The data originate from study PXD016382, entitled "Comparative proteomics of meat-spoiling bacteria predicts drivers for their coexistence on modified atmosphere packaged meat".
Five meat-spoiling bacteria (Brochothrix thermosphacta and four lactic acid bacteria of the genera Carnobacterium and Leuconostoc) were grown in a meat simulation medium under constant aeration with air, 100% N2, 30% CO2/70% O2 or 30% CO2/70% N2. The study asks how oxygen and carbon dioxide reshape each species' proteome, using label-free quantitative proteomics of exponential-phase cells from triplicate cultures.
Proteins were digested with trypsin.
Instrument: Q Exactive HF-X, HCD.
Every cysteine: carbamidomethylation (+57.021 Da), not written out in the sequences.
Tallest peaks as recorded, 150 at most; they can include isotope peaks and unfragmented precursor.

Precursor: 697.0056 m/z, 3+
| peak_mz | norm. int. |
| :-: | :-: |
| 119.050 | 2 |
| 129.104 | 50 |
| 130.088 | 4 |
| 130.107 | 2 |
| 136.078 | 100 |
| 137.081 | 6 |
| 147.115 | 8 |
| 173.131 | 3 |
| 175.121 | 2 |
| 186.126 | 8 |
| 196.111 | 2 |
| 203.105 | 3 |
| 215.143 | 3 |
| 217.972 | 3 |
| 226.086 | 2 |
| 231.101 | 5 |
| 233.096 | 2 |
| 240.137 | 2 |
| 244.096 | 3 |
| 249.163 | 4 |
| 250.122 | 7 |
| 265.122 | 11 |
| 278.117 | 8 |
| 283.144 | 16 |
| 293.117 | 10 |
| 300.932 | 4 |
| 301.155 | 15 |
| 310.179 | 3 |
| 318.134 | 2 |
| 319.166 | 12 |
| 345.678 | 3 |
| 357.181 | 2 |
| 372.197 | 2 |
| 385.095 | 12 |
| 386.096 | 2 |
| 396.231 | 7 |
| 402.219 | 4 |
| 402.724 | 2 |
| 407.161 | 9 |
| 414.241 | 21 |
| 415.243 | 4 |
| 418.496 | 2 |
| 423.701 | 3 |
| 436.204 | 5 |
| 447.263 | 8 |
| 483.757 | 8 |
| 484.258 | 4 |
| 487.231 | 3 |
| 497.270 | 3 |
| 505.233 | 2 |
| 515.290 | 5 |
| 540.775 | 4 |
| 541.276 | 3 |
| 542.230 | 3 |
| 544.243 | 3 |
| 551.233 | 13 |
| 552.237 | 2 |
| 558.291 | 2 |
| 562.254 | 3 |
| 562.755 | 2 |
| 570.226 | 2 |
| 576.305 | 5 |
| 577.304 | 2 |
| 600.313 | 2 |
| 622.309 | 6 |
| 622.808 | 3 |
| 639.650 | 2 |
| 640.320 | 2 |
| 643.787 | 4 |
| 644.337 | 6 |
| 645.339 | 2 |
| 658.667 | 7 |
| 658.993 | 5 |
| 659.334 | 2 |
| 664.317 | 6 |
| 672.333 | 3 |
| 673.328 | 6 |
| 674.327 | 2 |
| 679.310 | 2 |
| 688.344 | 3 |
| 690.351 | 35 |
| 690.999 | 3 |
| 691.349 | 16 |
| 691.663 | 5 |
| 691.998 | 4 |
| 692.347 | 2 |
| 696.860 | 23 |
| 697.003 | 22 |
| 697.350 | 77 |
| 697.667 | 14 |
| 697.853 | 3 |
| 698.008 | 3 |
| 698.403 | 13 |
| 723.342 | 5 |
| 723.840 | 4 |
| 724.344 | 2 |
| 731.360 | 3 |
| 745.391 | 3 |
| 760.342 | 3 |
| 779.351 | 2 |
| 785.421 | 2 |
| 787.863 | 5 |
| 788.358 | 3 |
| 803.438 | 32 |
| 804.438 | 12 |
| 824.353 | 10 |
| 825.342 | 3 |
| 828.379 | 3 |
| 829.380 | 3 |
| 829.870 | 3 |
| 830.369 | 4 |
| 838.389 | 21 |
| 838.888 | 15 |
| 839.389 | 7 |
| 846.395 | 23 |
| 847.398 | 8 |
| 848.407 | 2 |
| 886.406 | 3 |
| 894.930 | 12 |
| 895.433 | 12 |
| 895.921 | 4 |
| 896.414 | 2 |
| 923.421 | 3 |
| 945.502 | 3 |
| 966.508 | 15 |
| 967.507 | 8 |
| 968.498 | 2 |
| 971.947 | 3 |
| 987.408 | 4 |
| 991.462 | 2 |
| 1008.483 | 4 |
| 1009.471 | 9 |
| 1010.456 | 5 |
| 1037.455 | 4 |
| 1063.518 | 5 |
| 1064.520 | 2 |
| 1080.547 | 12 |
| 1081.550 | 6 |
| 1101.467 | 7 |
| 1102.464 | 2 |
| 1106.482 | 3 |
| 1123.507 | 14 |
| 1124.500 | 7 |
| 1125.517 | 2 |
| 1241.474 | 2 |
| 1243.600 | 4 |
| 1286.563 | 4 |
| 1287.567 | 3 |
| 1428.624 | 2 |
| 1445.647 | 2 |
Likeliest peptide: DGKITESDYNYINEKGDK (0.99)
Modified residues: none
Calculated monoisotopic mass: 2087.9647 Da
Intensity explained: 68%
Bond coverage: 15 of 17
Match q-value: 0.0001
Source protein: Extracellular electron transfer flavoprotein PplA (pplA, A0AAW9K6Z1)
Residues: 91-108
Precursor neutral mass: 2087.995 Da
Order not shown by the fragments: G2-K3, G16-D17
Interpreted peaks: y1 147.12 | y3 319.17 | y4 447.26 | y5 576.31 | y6 690.35 | y6 2+ 345.68 | y7 803.44 | y7 2+ 402.22 | y8 966.51 | y8 2+ 483.76 | y9 1080.55 | y9 2+ 540.78 | y10 1243.60 | y10 2+ 622.31 | y12 2+ 723.34 | y13 2+ 787.86 | y14 2+ 838.39 | y15 2+ 894.93 | y17 3+ 658.67 | b3 301.16 | b4 414.24 | b5 515.29 | b6 644.34 | b7 731.36 | b8 846.40 | b8 2+ 423.70 | b9 1009.47 | b9 2+ 505.23 | b10 1123.51 | b10 2+ 562.25 | b11 1286.56 | b11 2+ 643.79 | b17 2+ 971.95 | y1-H2O 129.10 | y1-NH3 130.09 | y5-H2O 558.29 | y6-H2O 672.33 | y6-NH3 673.33 | y7-H2O 785.42 | y9-NH3 1063.52 | y13-NH3 2+ 779.35 | y14-NH3 2+ 829.87 | b3-H2O 283.14 | b4-H2O 396.23 | b7-H2O 2+ 357.18 | b8-H2O 828.38 | b9-H2O 991.46 | b10-NH3 1106.48 | precursor-H2O 3+ 691.00 | precursor 3+ 697.00 | internal GK 186.13 | internal TE-CO 203.11 | internal IT 215.14 | internal NE-H2O 226.09 | internal TE 231.10 | internal NE 244.10 | internal YN-CO 250.12 | internal YN 278.12 | internal TES 318.13 | immonium Y 136.08 | y1-H2O isotope 130.11 | immonium Y isotope 137.08 | y7 2+ isotope 402.72 | b4 isotope 415.24 | y8 2+ isotope 484.26 | y9 2+ isotope 541.28 | b10 2+ isotope 562.76 | y5 isotope 577.30 | y10 2+ isotope 622.81 | b6 isotope 645.34 | y6-NH3 isotope 674.33 | y6 isotope 691.35 | y6 2nd isotope 692.35 | y12 2+ isotope 723.84 | y12 2+ 2nd isotope 724.34 | y13 2+ isotope 788.36 | y7 isotope 804.44 | b8-H2O isotope 829.38 | y14-NH3 2+ isotope 830.37 | y14 2+ isotope 838.89 | y14 2+ 2nd isotope 839.39 | b8 isotope 847.40 | b8 2nd isotope 848.41 | y15 2+ isotope 895.43 | y8 isotope 967.51 | y9-NH3 isotope 1064.52 | y9 isotope 1081.55 | b11 isotope 1287.57